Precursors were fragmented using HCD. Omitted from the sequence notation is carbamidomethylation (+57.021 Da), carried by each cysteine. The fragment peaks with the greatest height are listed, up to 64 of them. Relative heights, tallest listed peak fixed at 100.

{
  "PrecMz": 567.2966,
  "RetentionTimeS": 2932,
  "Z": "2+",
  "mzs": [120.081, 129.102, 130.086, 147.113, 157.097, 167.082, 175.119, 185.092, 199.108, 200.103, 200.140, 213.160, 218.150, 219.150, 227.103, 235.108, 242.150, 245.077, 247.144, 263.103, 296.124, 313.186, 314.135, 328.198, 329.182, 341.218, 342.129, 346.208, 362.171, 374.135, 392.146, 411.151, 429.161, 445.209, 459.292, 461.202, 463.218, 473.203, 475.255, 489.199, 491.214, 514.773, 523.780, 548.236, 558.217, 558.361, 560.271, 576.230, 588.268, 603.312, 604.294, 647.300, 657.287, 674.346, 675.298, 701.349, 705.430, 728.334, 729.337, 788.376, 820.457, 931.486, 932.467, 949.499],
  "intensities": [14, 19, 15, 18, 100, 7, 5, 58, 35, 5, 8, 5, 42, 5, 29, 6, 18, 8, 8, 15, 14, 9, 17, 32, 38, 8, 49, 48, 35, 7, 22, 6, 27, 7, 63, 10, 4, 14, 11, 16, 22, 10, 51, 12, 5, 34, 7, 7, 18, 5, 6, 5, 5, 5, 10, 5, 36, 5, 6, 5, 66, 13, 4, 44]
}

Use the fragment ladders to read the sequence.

The neutral mass of the precursor (m/z 567.2966, 2+) is 1132.579 Da.

y series | from C-terminus | start H2O + H+ (19.018):
y1 147.113: +128.095 = K
y2 218.150: +71.037 = A
y3 346.208: +128.058 = Q
y4 459.292: +113.084 = L/I
y5 558.361: +99.069 = V
y6 705.430: +147.069 = F
y7 820.457: +115.027 = D
y8 949.499: +129.042 = E
Mass difference, last y ion to MH+: 184.09 = a gap (could be P + S, in either order)

For the b series, read from the N-terminus and start from a proton (1.007):
b2 185.092: +184.085 = a gap (could be P + S, in either order)
b3 314.135: +129.043 = E
b4 429.161: +115.026 = D
b5 576.230: +147.069 = F
b6 675.298: +99.068 = V
b7 788.376: +113.078 = L/I
Last b ion to whole peptide (MH+, less water): 327.20 = a gap of unknown composition

So far the sequence reads [gap 184.085]EDFVLQAK, with masses in place of the unread parts. I and L are not distinguished.

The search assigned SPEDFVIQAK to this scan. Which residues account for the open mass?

The gap of 184.085 is SP, calculated 184.085.
The whole peptide comes to 1132.576 Da, against 1132.579 measured.

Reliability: 0.99
Annotated peaks: 120.081 is imm F, 129.102 is y(1)-H2O, 130.086 is y(1)-NH3, 147.113 is y(1), 157.097 is a(2), 167.082 is b(2)-H2O, 185.092 is b(2), 199.108 is internal-PE-CO, 200.103 is internal-QA, 200.140 is y(2)-H2O, 213.160 is internal-VI, 218.150 is y(2), 219.150 is internal-FV-CO, 227.103 is internal-PE, 235.108 is internal-DF-CO, 242.150 is internal-IQ, 245.077 is internal-ED, 247.144 is internal-FV, 263.103 is internal-DF, 296.124 is b(3)-H2O, 313.186 is internal-IQA, 314.135 is b(3), 328.198 is y(3)-H2O, 329.182 is y(3)-NH3, 341.218 is internal-VIQ, 342.129 is internal-PED, 346.208 is y(3), 362.171 is internal-DFV, 374.135 is internal-EDF-H2O, 392.146 is internal-EDF, 411.151 is b(4)-H2O, 429.161 is b(4), 459.292 is y(4), 475.255 is y(8)^2, 489.199 is internal-PEDF, 491.214 is internal-EDFV, 514.773 is y(9)-H2O^2, 523.780 is y(9)^2, 548.236 is a(5), 558.217 is b(5)-H2O, 558.361 is y(5), 576.230 is b(5), 588.268 is internal-PEDFV, 647.300 is a(6), 657.287 is b(6)-H2O, 675.298 is b(6), 701.349 is internal-PEDFVI, 705.430 is y(6), 788.376 is b(7), 820.457 is y(7), 931.486 is y(8)-H2O, 932.467 is y(8)-NH3, 949.499 is y(8)